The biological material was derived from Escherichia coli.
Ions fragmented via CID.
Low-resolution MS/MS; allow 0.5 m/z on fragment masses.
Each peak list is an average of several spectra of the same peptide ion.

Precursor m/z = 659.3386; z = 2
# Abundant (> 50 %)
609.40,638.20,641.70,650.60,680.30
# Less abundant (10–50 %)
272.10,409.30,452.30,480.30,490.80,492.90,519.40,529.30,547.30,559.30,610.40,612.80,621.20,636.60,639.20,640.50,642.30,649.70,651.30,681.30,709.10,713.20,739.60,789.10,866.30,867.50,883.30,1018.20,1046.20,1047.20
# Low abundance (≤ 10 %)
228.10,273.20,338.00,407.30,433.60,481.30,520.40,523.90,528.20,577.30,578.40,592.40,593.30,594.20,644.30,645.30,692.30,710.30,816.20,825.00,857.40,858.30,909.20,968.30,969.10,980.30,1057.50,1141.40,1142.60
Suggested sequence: Q(pyro)ILNWAEAHPR 99%
Modified residues: cyclisation to pyroglutamate on Q1; Bonds covered: 8 of 10; Protein's organism: Escherichia coli; Residues whose order the peaks leave open: Q1-I2, P10-R11
Peak labels: 680.30 (y6); 638.20 (b5); 650.60 (precursor-H2O++); 609.40 (y5); 480.30 (y4); 272.10 (y2); 866.30 (y7); 409.30 (y3); 681.30 (y6 M+1); 610.40 (y5 M+1); 639.20 (b5 M+1); 490.80 (y8++); 547.30 (y9++); 709.10 (b6); 452.30 (b4); 621.20 (b5-NH3); 692.30 (b6-NH3); 481.30 (y4 M+1); 980.30 (y8); 433.60 (y7++); 338.00 (b3); 909.20 (b8)